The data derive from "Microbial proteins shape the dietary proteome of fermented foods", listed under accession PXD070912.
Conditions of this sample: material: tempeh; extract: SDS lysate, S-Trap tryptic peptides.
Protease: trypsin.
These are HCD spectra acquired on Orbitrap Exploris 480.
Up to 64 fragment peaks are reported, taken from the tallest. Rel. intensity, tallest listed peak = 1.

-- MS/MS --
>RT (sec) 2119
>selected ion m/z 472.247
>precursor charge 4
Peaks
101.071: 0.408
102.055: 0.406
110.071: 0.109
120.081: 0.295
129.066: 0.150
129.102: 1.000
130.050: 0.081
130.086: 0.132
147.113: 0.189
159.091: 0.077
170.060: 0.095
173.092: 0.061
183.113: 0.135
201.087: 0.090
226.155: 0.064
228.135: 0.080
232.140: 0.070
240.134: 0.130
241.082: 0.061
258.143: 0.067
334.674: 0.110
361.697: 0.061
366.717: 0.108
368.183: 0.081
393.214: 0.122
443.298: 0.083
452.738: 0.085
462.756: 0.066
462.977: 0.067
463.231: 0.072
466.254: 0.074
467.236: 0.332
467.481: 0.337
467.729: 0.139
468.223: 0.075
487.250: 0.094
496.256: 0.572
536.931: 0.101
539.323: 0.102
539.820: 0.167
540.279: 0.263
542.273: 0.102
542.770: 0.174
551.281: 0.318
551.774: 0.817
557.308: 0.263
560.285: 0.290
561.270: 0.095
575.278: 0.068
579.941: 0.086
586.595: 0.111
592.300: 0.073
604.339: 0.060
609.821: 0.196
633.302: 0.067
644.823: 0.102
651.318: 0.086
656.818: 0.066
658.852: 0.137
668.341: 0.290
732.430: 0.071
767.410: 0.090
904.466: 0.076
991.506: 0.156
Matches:
  KYTFQVQSGDAEKKEK, probability 0.99
Calculated monoisotopic mass: 1884.9581 Da | Intensity explained: 61% | Residues whose order the peaks leave open: K1-T3, G9-D10, A11-E15
Fragment annotation: immonium Q 101.071 | immonium E 102.055 | immonium F 120.081 | y(1)-18 129.102 | y(1)-17 130.086 | y(1) 147.113 | internal AE-28 173.092 | internal AE 201.087 | internal QV 228.135 | y(2)-18 258.143 | b(5)^2 334.674 | y(6)^2 366.717 | b(3) 393.214 | y(8)^2 452.738 | y(9)-18^2 487.250 | y(9)^2 496.256 | b(4) 540.279 | y(10)-18^2 551.281 | y(10)-17^2 551.774 | y(10)^2 560.285 | y(11)^2 609.821 | b(5)-17 651.318 | b(5) 668.341 | y(6) 732.430 | b(6) 767.410 | y(8) 904.466 | y(9) 991.506